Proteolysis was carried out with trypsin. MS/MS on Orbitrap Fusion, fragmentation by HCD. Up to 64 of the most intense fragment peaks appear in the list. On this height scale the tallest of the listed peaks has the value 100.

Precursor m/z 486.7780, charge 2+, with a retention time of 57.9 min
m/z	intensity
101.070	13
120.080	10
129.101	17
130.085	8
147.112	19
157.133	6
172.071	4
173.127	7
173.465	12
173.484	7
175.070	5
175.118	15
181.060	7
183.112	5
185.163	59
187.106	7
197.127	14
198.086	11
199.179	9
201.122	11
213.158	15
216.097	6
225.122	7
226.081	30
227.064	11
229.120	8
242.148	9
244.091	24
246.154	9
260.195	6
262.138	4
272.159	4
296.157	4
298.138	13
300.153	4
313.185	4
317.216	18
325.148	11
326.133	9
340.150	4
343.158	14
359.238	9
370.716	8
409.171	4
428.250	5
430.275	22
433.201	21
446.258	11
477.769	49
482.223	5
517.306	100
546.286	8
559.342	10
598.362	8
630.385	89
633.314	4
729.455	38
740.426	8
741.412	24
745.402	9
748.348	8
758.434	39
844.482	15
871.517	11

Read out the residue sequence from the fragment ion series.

Precursor m/z 486.7780 at 2+ works out to 971.541 Da neutral mass.

y ladder (C-terminus first), start = water + proton (19.018):
y1 175.118: +156.100 = R
y2 246.154: +71.036 = A
y3 359.238: +113.084 = L/I
y4 430.275: +71.037 = A
y5 517.306: +87.031 = S
y6 630.385: +113.079 = L/I
y7 729.455: +99.070 = V
y8 844.482: +115.027 = D
Last y ion to whole peptide (MH+): 128.07 = Q

The b ions, taken from the N-terminus, build up from a proton (1.007):
b2 244.091: +243.084 = a gap, perhaps D + Q, or E + N, or G + W
b3 343.158: +99.067 = V

Record: peptide QDVLSAIAR, matched; mass 971.540 Da, calculated. These steps cannot tell L from I.

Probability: 0.99
Assigned peaks: {"517.306": "y5", "630.385": "y6", "185.163": "int(VL-CO)", "477.769": "prec-H2O++", "729.455": "y7", "226.081": "b2-H2O", "244.091": "b2", "430.275": "y4", "175.118": "y1", "844.482": "y8", "213.158": "int(VL)", "343.158": "b3", "101.070": "a1", "325.148": "b3-H2O", "227.064": "b2-NH3", "201.122": "int(LS)", "326.133": "b3-NH3", "359.238": "y3", "246.154": "y2", "173.127": "int(LS-CO)", "216.097": "a2", "183.112": "int(LS-H2O)", "272.159": "int(LSA)"}